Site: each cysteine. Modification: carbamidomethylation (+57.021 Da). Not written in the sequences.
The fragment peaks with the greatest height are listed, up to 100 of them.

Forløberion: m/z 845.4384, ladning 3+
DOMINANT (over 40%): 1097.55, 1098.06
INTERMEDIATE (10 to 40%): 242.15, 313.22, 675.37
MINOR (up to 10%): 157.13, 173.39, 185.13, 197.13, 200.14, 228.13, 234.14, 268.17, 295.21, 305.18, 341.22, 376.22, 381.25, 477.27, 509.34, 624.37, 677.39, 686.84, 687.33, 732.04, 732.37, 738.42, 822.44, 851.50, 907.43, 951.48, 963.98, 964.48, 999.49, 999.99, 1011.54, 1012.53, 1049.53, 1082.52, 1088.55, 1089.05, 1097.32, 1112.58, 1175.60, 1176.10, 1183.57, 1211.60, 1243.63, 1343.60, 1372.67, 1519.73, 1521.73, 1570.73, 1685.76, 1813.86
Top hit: LAGVPVALKDNLCTMEFPTTAASK
ID confidence: high
Modified residues: only the fixed ones
Precursor error: +0.5 ppm
Explained intensity: 89%
Cleavages seen: 18 of 23
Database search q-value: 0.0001
Organism: Ferrimicrobium acidiphilum
Residues whose order the peaks leave open: L1-A2, P5-V6, N11-L12, P18-T19, S23-K24
Ions assigned: 157.13 a2 | 185.13 b2 | 197.13 int. VP | 200.14 int. NL-CO | 228.13 int. NL | 234.14 y2 | 242.15 b3 | 268.17 int. PVA | 305.18 y3 | 313.22 a4 | 341.22 b4 | 376.22 y4 | 381.25 int. PVAL | 477.27 y5 | 509.34 int. PVALK | 624.37 int. PVALKD | 675.37 y7 | 822.44 y8 | 907.43 y16^2 | 951.48 y9 | 963.98 y17^2 | 964.48 y17^2 iso1 | 999.49 y18^2 | 999.99 y18^2 iso1 | 1082.52 y10 | 1088.55 y20-H2O^2 | 1089.05 y20-NH3^2 | 1097.55 y20^2 | 1098.06 y20^2 iso1 | 1175.60 y22^2 | 1176.10 y22^2 iso1 | 1183.57 y11 | 1343.60 y12 | 1570.73 y14 | 1685.76 y15 | 1813.86 y16

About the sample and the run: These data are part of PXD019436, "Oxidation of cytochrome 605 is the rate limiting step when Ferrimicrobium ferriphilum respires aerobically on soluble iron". This sample is of Ferrimicrobium acidiphilum DSM 19497 origin. The sample: run type: fraction series; strain: DSM 19497; material: cells; fraction: basic reverse phase fraction 02. The proteins underwent trypsin digestion. Instrument: Orbitrap Fusion; fragmentation: HCD.